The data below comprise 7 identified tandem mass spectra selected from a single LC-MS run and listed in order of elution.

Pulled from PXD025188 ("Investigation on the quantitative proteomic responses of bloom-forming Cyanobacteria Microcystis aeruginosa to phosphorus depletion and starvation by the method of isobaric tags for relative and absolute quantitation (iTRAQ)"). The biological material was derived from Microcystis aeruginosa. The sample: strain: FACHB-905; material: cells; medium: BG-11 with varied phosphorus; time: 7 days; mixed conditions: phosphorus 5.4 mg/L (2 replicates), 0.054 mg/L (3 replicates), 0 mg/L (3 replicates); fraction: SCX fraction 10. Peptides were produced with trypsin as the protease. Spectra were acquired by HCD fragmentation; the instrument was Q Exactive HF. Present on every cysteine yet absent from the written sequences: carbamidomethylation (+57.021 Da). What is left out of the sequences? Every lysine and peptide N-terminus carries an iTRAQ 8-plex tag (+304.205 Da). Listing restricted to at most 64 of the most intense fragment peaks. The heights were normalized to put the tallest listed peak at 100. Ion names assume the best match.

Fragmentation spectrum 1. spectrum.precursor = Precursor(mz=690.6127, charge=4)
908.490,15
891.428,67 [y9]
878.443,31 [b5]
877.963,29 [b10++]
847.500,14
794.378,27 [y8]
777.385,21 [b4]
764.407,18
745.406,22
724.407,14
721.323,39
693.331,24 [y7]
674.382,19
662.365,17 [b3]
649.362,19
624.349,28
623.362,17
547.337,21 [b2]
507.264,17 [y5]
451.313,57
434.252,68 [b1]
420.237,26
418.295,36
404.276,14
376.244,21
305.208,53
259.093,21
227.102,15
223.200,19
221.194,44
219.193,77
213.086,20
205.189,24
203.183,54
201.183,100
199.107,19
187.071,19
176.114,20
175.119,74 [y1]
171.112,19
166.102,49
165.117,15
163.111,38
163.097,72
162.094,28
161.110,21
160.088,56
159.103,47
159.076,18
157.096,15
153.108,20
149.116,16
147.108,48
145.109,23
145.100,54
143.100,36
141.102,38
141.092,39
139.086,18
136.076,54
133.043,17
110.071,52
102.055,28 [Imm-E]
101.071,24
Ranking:
1. EIN(+0.98)DTLTDKDIPTGEGGFAR picked at isotope +1 (85%)
Theoretical neutral mass: 2757.4282 Da | Measured neutral mass: 2758.422 Da (M+1 peak) | Stretches of unproven order: L6-D10, G14-E15, G16-A19

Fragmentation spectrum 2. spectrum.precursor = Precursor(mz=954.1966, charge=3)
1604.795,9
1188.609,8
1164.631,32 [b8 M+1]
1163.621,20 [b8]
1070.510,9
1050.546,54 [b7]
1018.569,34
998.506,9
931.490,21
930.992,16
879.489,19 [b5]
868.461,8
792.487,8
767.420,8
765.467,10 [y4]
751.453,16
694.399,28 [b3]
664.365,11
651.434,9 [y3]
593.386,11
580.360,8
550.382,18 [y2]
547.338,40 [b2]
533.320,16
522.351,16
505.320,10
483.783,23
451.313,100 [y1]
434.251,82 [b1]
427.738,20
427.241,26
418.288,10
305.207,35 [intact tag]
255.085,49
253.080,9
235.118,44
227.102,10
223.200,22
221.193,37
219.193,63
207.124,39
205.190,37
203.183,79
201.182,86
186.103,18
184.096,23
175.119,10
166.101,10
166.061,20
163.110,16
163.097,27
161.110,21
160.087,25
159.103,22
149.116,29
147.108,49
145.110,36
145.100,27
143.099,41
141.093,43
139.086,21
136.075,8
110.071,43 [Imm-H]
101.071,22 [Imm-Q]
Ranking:
1. EIFGQGNIPHPDGSLQVNTVK picked at isotope +2 (98%)
Theoretical neutral mass: 2857.5548 Da | Measured neutral mass: 2859.568 Da (M+2 peak) | Stretches of unproven order: G4-Q5, G6-N7, P9-V17

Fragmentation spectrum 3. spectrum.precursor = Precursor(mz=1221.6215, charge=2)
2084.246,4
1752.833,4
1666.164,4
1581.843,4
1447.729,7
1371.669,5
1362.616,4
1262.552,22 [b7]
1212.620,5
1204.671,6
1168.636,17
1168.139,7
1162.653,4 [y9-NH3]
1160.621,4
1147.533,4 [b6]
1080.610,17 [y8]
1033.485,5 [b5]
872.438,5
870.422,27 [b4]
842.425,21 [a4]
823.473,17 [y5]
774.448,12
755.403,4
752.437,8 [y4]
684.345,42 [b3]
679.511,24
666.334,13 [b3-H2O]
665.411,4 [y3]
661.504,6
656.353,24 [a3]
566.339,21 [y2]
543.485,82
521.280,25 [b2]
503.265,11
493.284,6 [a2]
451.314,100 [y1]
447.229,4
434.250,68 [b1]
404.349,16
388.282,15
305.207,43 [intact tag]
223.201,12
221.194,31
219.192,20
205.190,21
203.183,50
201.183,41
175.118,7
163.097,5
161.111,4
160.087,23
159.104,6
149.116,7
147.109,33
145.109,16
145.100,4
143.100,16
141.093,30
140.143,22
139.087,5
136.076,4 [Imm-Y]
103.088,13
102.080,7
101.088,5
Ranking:
1. ESYWYNDVGTVASVDK picked at isotope +1 (99%)
Theoretical neutral mass: 2440.2372 Da | Measured neutral mass: 2441.228 Da (M+1 peak) | Stretches of unproven order: G9-V11

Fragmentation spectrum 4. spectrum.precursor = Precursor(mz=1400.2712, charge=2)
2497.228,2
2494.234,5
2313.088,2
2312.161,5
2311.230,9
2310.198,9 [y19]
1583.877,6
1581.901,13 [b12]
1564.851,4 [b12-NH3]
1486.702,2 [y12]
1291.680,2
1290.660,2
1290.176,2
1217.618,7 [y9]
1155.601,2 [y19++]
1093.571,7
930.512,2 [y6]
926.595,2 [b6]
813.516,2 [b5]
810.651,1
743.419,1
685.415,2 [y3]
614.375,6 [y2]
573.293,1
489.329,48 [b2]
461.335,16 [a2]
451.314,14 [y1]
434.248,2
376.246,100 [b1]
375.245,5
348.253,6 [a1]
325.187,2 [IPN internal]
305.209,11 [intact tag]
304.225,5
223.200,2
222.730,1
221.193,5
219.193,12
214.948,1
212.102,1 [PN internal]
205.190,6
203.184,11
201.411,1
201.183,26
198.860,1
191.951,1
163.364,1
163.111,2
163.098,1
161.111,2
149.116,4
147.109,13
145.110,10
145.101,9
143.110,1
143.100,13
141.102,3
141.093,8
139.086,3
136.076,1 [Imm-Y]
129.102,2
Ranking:
1. AIPNLLVMRPGDGTETSGAYK picked at isotope +1 (90%)
Theoretical neutral mass: 2797.5258 Da | Measured neutral mass: 2798.528 Da (M+1 peak) | Stretches of unproven order: P3-L5, V7-R9, P10-D12, G13-E15, T16-G18

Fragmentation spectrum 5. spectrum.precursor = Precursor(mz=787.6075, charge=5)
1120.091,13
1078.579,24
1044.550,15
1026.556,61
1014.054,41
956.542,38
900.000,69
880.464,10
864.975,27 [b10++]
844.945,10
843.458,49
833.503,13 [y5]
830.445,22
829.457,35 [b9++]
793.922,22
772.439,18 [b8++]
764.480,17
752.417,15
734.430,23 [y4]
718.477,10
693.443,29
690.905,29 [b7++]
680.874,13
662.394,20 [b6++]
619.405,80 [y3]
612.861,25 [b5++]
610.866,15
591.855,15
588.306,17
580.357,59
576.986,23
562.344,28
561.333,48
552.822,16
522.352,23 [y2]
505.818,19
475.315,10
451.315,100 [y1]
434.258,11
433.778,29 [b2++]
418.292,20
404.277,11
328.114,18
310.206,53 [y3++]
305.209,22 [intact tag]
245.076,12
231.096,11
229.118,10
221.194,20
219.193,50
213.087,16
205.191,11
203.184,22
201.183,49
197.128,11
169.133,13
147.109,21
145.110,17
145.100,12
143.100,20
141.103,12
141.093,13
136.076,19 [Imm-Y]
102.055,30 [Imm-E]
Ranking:
1. EKPFNVGYNAATGEFSDM(+15.99)FEAGIVDPAK picked at isotope +1 (90%)
Theoretical neutral mass: 3932.0070 Da | Measured neutral mass: 3933.001 Da (M+1 peak) | Stretches of unproven order: E1-K2, P3-N5, A11-I23

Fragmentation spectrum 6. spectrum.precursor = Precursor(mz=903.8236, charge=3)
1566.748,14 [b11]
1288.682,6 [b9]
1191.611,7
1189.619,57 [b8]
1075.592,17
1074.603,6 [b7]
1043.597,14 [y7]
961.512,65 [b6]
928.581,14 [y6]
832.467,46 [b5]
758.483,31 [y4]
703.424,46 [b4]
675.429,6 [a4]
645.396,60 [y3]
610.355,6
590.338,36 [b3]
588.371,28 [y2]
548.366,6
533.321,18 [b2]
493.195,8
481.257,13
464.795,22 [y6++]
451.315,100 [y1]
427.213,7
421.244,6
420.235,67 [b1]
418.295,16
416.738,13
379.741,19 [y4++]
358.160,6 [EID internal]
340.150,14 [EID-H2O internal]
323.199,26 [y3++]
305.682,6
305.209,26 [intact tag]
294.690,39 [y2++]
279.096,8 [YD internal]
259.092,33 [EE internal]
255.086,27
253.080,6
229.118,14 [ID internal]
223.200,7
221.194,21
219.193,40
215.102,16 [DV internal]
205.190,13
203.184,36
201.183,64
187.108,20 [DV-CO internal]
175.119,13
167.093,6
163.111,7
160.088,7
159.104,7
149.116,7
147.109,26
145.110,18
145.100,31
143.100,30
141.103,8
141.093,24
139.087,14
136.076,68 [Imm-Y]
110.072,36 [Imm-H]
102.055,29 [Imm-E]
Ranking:
1. DLGLEEIDVYDVDGLLGHK picked at isotope +1 (99%)
Theoretical neutral mass: 2707.4530 Da | Measured neutral mass: 2708.449 Da (M+1 peak) | Stretches of unproven order: Y10-D11, G14-L15

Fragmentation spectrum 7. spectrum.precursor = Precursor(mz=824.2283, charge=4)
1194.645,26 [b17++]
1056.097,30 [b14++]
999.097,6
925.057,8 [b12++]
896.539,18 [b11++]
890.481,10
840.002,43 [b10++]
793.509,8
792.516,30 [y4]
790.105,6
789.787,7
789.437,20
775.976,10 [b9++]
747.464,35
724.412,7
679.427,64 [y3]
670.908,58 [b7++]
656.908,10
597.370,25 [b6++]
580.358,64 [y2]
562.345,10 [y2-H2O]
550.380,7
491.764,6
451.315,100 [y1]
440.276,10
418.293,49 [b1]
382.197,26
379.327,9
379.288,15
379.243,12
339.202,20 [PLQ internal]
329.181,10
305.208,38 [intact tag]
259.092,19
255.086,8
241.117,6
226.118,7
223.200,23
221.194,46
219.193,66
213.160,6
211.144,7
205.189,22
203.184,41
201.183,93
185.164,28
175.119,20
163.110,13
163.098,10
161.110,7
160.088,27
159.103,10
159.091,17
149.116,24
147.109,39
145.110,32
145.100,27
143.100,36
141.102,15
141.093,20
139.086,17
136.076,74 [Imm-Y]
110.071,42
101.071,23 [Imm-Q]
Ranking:
1. IATGNKFPLQLGFDYGGIIVEK picked at isotope +1 (99%)
Theoretical neutral mass: 3291.8999 Da | Measured neutral mass: 3292.884 Da (M+1 peak) | Stretches of unproven order: A2-K6, P8-L9, F13-D14, Y15-G17